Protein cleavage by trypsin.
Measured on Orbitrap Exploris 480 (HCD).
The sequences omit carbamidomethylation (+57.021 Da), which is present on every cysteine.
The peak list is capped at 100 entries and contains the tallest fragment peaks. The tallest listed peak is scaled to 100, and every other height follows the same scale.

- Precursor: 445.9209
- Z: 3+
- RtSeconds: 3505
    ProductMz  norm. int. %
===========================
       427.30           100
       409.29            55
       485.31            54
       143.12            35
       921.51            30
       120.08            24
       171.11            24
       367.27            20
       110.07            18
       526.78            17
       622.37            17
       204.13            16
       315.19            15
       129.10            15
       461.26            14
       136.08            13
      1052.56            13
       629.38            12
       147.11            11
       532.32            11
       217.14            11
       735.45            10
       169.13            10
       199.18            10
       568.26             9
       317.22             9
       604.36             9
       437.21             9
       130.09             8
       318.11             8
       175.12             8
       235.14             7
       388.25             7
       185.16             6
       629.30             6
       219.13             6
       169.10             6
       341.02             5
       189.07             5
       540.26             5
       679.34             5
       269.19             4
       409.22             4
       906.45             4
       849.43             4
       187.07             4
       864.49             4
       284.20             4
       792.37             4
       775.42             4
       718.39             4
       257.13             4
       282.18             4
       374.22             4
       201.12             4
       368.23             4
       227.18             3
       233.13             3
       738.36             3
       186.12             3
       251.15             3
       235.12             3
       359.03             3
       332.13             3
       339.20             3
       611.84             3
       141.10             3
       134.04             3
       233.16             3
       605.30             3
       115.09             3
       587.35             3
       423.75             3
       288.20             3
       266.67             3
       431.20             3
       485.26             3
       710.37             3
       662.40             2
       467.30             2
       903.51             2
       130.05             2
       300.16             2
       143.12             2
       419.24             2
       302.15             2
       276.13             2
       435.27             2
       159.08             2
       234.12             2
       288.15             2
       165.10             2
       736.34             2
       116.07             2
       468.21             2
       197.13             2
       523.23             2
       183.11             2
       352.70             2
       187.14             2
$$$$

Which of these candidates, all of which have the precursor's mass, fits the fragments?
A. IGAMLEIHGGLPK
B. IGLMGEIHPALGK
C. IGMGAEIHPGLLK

Best fit: B
Tally of matched b and y ions: 3 for A, 16 for B and 6 for C.

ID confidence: 99%
Assignments: 110.07 imm H, 129.10 y1-H2O, 130.09 y1-NH3, 143.12 a2, 147.11 y1, 171.11 b2, 186.12 y2-H2O, 204.13 y2, 282.18 int. PAL, 284.20 b3, 300.16 int. GEI, 302.15 int. GLM, 317.22 y3, 318.11 int. MGE, 339.20 int. PALG, 368.23 y7²⁺, 388.25 y4, 419.24 int. IHPA, 423.75 y8-H2O²⁺, 431.20 int. LMGE, 437.21 int. GEIH, 461.26 y9²⁺, 485.31 y5, 526.78 y10²⁺, 611.84 y12²⁺, 622.37 y6, 735.45 y7, 864.49 y8, 903.51 y9-H2O, 921.51 y9, 1052.56 y10